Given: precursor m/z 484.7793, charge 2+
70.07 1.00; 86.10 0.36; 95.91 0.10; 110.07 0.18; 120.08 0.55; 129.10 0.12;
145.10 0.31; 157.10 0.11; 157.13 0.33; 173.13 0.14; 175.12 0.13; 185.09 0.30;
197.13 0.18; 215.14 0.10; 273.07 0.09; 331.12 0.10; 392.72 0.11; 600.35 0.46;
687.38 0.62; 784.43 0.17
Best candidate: ALPSGSAPLR (prob. 90%)
Monoisotopic mass: 967.5451 Da; Precursor mass error: -1.1 ppm; Matched intensity: 66%; Bonds covered: 4 of 9; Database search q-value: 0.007; Measured neutral mass: 967.544 Da
Peak labels:
70.07 1.00 "Imm-P"; 86.10 0.36 "Imm-L/I"; 95.91 0.10 "none"; 110.07 0.18 "none"; 120.08 0.55 "none"; 129.10 0.12 "none";
145.10 0.31 "none"; 157.10 0.11 "int(PS-CO)"; 157.13 0.33 "a2"; 173.13 0.14 "none"; 175.12 0.13 "y1"; 185.09 0.30 "int(PS)";
197.13 0.18 "none"; 215.14 0.10 "none"; 273.07 0.09 "none"; 331.12 0.10 "none"; 392.72 0.11 "y8²⁺"; 600.35 0.46 "y6";
687.38 0.62 "y7"; 784.43 0.17 "y8"

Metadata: The analysed material came from Microbacterium sp. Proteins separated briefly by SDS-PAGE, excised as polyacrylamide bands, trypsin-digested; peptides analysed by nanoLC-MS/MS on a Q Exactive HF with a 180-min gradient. Experimental condition: strain: Viu2A. Cleavage enzyme: trypsin. Spectra were acquired on Q Exactive HF.